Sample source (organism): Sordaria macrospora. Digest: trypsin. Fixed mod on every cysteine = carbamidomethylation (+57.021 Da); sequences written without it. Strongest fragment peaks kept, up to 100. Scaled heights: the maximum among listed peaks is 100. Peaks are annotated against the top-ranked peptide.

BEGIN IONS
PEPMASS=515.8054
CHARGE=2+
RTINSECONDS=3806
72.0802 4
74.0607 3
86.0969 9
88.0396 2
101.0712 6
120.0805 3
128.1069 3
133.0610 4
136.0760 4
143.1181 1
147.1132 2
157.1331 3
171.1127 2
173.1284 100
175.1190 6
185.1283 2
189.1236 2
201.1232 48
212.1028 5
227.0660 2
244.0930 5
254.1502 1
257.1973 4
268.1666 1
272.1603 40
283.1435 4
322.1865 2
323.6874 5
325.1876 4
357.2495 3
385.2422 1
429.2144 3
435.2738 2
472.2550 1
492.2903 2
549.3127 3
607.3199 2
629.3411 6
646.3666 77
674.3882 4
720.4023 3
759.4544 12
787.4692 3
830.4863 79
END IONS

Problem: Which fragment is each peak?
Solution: Imm-V 72.08, a1 74.06, Imm-L/I 86.10, Imm-F 120.08, int VA-CO 143.12, int AL-CO 157.13, int VA 171.11, a2 173.13, y1 175.12, int AL 185.13, b2 201.12, int PN 212.10, b3-H2O 254.15, b3 272.16, y2 322.19, y5 2+ 323.69, int LPN 325.19, a4 357.25, b4 385.24, y3 435.27, int PNIF 472.26, y4 549.31, y5-NH3 629.34, y5 646.37, y6 759.45, y7 830.49

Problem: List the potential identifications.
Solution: TVALPNIFR
Probability: 0.99

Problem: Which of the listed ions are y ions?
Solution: y1, y2, y3, y4, y5, y6 and y7.